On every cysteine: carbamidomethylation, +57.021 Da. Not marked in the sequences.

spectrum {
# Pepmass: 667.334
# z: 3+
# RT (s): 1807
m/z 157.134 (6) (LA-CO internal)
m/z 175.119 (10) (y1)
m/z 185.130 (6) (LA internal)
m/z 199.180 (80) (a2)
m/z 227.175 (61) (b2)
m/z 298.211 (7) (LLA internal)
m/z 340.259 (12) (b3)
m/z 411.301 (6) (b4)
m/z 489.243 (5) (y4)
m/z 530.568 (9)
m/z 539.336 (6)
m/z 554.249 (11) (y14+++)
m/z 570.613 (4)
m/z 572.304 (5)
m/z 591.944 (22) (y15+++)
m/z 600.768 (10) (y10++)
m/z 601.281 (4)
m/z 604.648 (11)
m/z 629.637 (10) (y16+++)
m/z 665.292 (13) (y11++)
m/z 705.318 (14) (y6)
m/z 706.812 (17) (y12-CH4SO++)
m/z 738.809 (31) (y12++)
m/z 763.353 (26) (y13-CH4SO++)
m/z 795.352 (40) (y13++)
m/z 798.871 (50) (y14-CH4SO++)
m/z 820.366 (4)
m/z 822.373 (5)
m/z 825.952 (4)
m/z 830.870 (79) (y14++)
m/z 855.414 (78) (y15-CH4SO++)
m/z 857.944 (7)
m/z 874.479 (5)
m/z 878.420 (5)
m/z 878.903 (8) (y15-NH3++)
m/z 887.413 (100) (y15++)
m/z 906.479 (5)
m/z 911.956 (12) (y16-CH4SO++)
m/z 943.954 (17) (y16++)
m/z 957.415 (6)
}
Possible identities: {"LLLAIM(+15.99)ESRHDSENAER": "70%", "LLLALM(+15.99)ESRHDSENAER": "30%"}
The sequence fits with Ile and with Leu.

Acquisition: Organisms in this study: Homo sapiens and Mus musculus. Conditions of this sample: strain: C57BL/6; material: cerebellum; genotype: wild type; extract: whole tissue lysate (8 M urea); method: Orbitrap Exploris 480. Digestion: trypsin. For these spectra the fragmentation method was HCD.